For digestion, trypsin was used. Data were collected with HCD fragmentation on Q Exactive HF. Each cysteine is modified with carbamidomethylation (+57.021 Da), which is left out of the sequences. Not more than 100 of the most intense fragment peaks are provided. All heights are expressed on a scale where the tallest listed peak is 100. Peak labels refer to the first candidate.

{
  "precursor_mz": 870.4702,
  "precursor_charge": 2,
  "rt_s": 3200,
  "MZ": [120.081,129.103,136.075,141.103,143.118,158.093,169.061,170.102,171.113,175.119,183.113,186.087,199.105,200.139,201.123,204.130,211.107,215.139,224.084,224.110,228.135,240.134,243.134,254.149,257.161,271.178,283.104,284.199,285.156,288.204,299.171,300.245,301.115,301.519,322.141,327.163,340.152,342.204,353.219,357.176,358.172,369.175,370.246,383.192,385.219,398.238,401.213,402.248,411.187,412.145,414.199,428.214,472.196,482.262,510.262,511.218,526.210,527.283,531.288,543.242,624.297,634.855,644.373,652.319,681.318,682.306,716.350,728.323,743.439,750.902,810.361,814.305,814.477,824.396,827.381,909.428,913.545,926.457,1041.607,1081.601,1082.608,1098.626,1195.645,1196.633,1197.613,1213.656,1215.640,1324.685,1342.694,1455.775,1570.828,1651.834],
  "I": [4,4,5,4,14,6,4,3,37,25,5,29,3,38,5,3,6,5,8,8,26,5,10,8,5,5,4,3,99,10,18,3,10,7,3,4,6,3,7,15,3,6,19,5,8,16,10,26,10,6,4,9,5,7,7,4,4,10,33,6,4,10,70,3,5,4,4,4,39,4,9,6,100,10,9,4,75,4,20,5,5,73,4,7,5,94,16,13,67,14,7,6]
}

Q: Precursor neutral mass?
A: It comes to 1738.926 Da, via (m/z − 1.00728) × 2.

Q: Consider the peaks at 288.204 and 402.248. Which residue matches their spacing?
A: Observed 114.044, residue mass 114.043, matched to asparagine (N).

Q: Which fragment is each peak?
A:
a2	143.12
y1-NH3	158.09
b2	171.11
y1	175.12
internal AN	186.09
internal NL-CO	200.14
internal LE-CO	215.14
internal NL	228.14
internal LE	243.13
a3	257.16
y2-NH3	271.18
internal AVL	284.20
b3	285.16
y2	288.20
internal ANL	299.17
internal DGQ	301.12
internal VLE	342.20
internal NLE	357.18
a4	370.25
y3-NH3	385.22
b4	398.24
y3	402.25
internal ANLE	428.21
b5	527.28
y4	531.29
b6-H2O	624.30
y5	644.37
b7-H2O	681.32
b7-NH3	682.31
y6	743.44
b8-NH3	810.36
y7	814.48
b8	827.38
b9-NH3	909.43
y8	913.55
b9	926.46
y9	1041.61
y10-NH3	1081.60
y10-NH3 isotope	1082.61
y10	1098.63
y11-H2O	1195.65
y11-NH3	1196.63
y11	1213.66
y12-H2O	1324.69
y12	1342.69
y13	1455.78

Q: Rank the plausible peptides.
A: VANLEDGQVAVLENLR
Estimated confidence: almost certain

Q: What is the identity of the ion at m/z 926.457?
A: The peak at m/z 926.457 comes from b9, that is, the first 9 residues (VANLEDGQV), charge 1+.

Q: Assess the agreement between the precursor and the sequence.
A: Theoretical m/z 870.4680; mass error +2.6 ppm.